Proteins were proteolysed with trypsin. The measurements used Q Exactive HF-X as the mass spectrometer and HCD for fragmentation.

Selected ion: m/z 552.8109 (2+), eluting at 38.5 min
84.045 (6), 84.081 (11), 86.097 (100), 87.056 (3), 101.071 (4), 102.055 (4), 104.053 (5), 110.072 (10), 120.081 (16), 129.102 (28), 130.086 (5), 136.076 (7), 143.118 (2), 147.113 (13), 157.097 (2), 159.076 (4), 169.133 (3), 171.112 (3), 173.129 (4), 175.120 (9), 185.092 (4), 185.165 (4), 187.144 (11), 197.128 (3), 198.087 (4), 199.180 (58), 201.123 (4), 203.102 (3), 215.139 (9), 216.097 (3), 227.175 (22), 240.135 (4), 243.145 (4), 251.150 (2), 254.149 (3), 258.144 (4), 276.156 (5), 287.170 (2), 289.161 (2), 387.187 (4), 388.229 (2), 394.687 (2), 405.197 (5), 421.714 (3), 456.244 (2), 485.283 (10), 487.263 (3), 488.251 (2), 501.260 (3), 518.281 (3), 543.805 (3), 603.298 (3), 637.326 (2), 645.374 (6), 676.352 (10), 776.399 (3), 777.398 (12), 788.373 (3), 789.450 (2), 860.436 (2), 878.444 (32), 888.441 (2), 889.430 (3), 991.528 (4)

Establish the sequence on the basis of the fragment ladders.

The precursor at m/z 552.8109, charge 2+, has a neutral mass of 1103.607 Da.

The y ladder begins at 19.018 (water plus a proton) and is read from the C-terminus:
y1 147.113: +128.095 = K
y2 276.156: +129.043 = E
y3 405.197: +129.041 = E
y4 518.281: +113.084 = L/I
y6 676.352: +158.071 = a mass that would fit A + S, or G + T
y7 777.398: +101.046 = T
y8 878.444: +101.046 = T
y9 991.528: +113.084 = L/I
Delta mass, final y ion to intact peptide (MH+): 113.09 = L/I

These steps get as far as LLTT[158.071]LEEK, leaving the gaps open. Each L may be isoleucine.

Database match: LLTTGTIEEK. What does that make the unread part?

Gap 158.071 -> GT (158.069)
The whole peptide comes to 1103.607 Da, against 1103.607 measured.

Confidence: very strong, 99%
Peak identities: imm. E-H2O 84.045, imm. K-NH3 84.081, imm. L/I 86.097, imm. E 102.055, y1-H2O+ 129.102, y1-NH3+ 130.086, y1+ 147.113, int(TG) 159.076, int(TT-H2O) 185.092, int(LT-CO) 187.144, int(LT-H2O) 197.128, a2+ 199.180, int(TT) 203.102, int(LT) 215.139, b2+ 227.175, y2-H2O+ 258.144, y2+ 276.156, y3-H2O+ 387.187, y3+ 405.197, y9-H2O++ 487.263, y4-NH3+ 501.260, y4+ 518.281, p-H2O++ 543.805, y6+ 676.352, y7+ 777.398, y8-H2O+ 860.436, y8+ 878.444, y9+ 991.528